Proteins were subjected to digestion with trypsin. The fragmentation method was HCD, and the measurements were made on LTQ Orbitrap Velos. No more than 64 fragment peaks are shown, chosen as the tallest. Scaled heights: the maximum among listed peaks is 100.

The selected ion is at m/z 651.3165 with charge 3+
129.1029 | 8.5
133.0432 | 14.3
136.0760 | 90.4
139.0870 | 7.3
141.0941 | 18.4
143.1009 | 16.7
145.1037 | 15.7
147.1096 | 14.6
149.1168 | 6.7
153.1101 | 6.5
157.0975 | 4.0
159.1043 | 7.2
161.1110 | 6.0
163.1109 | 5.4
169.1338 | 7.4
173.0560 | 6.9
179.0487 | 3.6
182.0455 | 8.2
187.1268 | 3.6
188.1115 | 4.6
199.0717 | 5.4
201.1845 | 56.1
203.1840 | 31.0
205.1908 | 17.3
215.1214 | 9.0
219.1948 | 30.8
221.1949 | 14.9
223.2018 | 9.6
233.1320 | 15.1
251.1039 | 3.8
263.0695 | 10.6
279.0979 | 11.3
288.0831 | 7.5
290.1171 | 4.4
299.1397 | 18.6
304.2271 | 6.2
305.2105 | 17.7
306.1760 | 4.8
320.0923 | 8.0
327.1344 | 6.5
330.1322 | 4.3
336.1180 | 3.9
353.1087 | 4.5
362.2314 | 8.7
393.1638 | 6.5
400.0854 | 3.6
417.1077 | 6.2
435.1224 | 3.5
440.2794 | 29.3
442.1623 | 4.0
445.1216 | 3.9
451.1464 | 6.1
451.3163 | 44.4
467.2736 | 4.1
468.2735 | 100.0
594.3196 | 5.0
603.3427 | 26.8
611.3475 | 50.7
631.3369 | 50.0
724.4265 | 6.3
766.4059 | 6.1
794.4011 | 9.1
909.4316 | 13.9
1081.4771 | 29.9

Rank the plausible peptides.
[+304.2054]-YYYDGDM[+15.9949]IC[+57.0215]K[+304.2054] (99%)

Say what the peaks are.
imm C(cam) at 133.0432; imm Y at 136.0760; int(DG) at 173.0560; int(YD-CO) at 251.1039; int(DM[+15.9949]) at 263.0695; int(YD) at 279.0979; int(DGD) at 288.0831; int(YY-CO) at 299.1397; tag ion at 305.2105; y2^2 at 306.1760; int(GDM[+15.9949]) at 320.0923; int(YY) at 327.1344; int(YDG) at 336.1180; int(DGDM[+15.9949]) at 435.1224; a1 at 440.2794; int(YYD) at 442.1623; int(YDGD) at 451.1464; y1 at 451.3163; b1 at 468.2735; y2-NH3 at 594.3196; a2 at 603.3427; y2 at 611.3475; b2 at 631.3369; y3 at 724.4265; a3 at 766.4059; b3 at 794.4011; b4 at 909.4316; b6 at 1081.4771

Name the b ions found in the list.
b1, b2, b3, b4 and b6.

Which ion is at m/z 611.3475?
The ion at m/z 611.3475 is y2, corresponding to the last 2 residues (CK), charge 1+.

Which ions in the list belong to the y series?
y1, y2 and y3.